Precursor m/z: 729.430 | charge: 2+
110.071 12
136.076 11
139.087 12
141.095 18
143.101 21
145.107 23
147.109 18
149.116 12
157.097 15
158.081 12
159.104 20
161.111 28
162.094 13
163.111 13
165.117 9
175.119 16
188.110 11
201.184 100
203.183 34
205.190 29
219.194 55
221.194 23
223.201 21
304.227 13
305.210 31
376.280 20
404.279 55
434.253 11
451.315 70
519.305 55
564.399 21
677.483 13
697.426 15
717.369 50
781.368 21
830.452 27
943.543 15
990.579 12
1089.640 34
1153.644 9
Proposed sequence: (+304.21)-VDM(+15.99)DLLK(+304.21)
Posterior probability: 99%
Could also be: none in contention
Mods: an iTRAQ 8-plex tag on the N-terminus, oxidation on M3 and an iTRAQ 8-plex tag on K7 | Monoisotopic mass: 1456.8421 Da | Protein: cysteine desulfurase (PTTT1_LOCUS46423, A0A8J9X822) | Organism: Phaeodactylum tricornutum | Observed mass: 1456.845 Da
Fragment annotation: y1+ at 451.315, y2+ at 564.399, y3+ at 677.483, b1+ at 404.279, b2+ at 519.305, b4+ at 781.368, b4-CH4SO+ at 717.369, b5-CH4SO+ at 830.452, a1+ at 376.280, prec-CH4SO++ at 697.426, whole tag at 305.210

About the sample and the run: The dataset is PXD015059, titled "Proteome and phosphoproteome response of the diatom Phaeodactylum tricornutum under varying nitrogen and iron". Organism of origin: Phaeodactylum tricornutum. Protein digestion was performed with trypsin. Instrument of acquisition: LTQ Orbitrap Velos.